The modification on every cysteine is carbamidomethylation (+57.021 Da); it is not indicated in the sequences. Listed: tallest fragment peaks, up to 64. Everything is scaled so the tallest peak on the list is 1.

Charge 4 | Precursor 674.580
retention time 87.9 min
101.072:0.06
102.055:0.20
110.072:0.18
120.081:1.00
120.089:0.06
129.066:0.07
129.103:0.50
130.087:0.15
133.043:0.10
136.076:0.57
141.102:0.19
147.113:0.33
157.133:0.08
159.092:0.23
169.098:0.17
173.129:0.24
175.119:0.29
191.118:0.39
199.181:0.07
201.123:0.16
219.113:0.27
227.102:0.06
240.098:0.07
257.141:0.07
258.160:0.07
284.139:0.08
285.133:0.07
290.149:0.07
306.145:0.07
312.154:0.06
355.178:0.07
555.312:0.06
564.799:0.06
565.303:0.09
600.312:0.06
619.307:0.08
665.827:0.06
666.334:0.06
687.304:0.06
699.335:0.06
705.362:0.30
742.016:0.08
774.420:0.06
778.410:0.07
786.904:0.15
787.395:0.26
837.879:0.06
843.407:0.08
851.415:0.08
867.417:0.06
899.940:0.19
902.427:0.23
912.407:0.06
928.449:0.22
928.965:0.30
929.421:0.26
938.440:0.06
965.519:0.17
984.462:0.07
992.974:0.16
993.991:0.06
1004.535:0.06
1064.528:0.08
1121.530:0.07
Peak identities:
- 136.076: Imm-Y
- 705.362: y10++
- 175.119: y1
- 159.092: Imm-W
- 928.449: y14++
- 102.055: Imm-E
- 899.940: y13++
- 141.102: a2
- 169.098: b2
- 992.974: y15++
- 786.904: y11++
- 619.307: y14+++
- 851.415: y12++
- 355.178: b3
- 984.462: y15-NH3++
- 1121.530: y17++
- 600.312: y13+++
- 101.072: Imm-Q
Shortlist:
1. APWVEQEGPEYWDRETQKYKR (0.99)
Modified residues: none
Formula: C122H175N33O37
Explained intensity: 32%
Observed mass: 2694.291 Da
Order taken from the database: A1-P2, E5-Q6, W12-K20

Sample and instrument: Source species: Homo sapiens. Experimental condition: material: peripheral blood mononuclear cells; treatment: inflammatory stimulation plus dexamethasone; extract: cytoplasmic proteins. The protease used was trypsin. Which fragmentation method? HCD.